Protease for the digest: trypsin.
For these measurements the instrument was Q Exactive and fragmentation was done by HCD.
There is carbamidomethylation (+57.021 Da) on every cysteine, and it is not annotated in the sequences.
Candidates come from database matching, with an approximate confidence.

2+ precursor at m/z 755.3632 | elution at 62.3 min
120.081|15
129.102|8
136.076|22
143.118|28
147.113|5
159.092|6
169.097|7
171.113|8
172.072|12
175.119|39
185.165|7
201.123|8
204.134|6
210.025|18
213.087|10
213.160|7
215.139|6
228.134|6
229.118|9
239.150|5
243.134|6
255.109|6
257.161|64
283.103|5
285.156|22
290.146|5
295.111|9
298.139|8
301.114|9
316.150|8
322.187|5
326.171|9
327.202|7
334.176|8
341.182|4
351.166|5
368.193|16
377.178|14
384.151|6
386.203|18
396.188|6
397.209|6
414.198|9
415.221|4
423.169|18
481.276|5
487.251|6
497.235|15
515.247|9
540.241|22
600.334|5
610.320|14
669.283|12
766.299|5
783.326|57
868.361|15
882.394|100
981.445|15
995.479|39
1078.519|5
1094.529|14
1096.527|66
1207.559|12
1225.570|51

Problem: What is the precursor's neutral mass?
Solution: 1508.712 Da, i.e. (m/z − 1.00728) × 2.

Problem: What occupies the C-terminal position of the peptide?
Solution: The residue is arginine (R).

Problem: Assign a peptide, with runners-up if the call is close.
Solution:
  GGGIETIVNEYSDR [secure, 99%]

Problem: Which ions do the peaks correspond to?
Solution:
- 136.076: immonium Y
- 143.118: internal GI-CO
- 171.113: internal GI
- 172.072: b3
- 175.119: y1
- 185.165: internal IV-CO
- 213.160: internal IV
- 215.139: internal TI
- 228.134: internal GGI
- 243.134: internal IE
- 257.161: a4
- 285.156: b4
- 290.146: y2
- 327.202: internal IVN
- 377.178: y3
- 386.203: a5
- 396.188: b5-H2O
- 414.198: b5
- 487.251: a6
- 497.235: b6-H2O
- 515.247: b6
- 540.241: y4
- 610.320: b7-H2O
- 669.283: y5
- 766.299: y6-NH3
- 783.326: y6
- 882.394: y7
- 995.479: y8
- 1078.519: y9-H2O
- 1096.527: y9
- 1207.559: y10-H2O
- 1225.570: y10

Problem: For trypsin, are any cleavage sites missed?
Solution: None were missed.